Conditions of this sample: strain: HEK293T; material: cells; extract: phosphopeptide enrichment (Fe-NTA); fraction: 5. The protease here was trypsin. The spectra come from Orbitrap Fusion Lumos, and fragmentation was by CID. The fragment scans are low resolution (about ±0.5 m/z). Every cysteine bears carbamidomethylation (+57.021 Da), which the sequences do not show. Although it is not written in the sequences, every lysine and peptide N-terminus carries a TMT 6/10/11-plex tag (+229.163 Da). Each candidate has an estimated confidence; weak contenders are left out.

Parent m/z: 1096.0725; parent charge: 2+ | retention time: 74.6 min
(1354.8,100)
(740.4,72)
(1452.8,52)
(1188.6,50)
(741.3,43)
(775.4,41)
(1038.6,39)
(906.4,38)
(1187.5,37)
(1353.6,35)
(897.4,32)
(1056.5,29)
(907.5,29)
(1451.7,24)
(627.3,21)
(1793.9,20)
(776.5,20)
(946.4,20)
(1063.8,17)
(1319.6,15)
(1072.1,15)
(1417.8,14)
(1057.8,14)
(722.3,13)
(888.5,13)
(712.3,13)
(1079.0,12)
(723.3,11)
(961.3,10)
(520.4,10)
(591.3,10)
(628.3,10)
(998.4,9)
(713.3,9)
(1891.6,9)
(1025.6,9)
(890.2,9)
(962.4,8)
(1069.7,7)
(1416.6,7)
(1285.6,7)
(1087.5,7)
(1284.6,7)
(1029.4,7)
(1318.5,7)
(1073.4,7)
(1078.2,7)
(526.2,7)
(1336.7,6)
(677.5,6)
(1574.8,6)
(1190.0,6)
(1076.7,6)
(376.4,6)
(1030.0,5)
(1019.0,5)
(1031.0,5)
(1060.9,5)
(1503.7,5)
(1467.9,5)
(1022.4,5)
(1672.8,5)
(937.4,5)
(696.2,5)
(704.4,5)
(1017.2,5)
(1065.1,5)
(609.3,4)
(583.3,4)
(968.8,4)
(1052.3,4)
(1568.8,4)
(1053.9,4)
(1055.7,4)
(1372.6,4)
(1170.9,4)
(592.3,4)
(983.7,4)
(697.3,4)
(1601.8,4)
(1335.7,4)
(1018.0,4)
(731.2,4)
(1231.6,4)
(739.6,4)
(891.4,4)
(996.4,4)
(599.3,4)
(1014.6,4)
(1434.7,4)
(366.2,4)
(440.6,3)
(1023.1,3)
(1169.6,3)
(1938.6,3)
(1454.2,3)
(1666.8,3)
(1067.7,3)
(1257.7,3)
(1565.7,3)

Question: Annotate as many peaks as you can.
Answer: 376.4 y1 +K; 520.4 y3 +GS; 591.3 y4 +A; 704.4 y5 +L; 775.4 y6 +A; 890.2 y7 +D; 961.3 y8 +A; 1187.5 y10 +PE; 1354.8 y11 +S(ph); 1451.7 y12 +P; 1793.9 y15 +QTL; 946.4 y16^2 +P; 526.2 b3 +APQ; 627.3 b4 +T; 740.4 b5 +L; 1416.6 b11; 1169.6 y10-H2O; 1336.7 y11-H2O; 1353.6 y12-H3PO4; 1434.7 y12-NH3; 888.5 y15-H2O^2; 609.3 b4-H2O; 722.3 b5-H2O; 906.4 b7-H3PO4; 1284.6 b10-NH3; 1318.5 b11-H3PO4; 599.3 a4; 712.3 a5; 897.4 y15^2 or y16-H3PO4^2; 592.3 y4 13C; 628.3 b4 13C; 741.3 b5 13C; 776.5 y6 13C; 891.4 y7 13C

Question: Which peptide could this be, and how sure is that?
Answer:
1. APQTLPS(ph)PEADALAGSK, probability 99%